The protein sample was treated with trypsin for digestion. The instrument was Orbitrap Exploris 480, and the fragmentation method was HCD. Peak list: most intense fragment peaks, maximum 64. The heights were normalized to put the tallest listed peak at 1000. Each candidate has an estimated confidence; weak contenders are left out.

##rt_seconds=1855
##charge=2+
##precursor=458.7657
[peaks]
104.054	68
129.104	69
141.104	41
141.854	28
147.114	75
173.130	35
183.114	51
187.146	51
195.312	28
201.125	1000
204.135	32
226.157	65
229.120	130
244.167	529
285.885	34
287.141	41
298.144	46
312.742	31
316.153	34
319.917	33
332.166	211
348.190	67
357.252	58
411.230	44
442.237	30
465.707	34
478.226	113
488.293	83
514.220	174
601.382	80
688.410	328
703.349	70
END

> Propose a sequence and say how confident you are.
1. DLSLMIPK - high, 99%

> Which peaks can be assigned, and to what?
immonium M (104.054) | y1-H2O (129.104) | y1 (147.114) | a2 (201.125) | y2-H2O (226.157) | b2 (229.120) | y2 (244.167) | b3-H2O (298.144) | b3 (316.153) | SLM internal (332.166) | y3 (357.252) | b4-H2O (411.230) | y4 (488.293) | y5 (601.382) | y6 (688.410)

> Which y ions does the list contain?
y1, y2, y3, y4, y5 and y6.

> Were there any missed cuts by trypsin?
None were missed.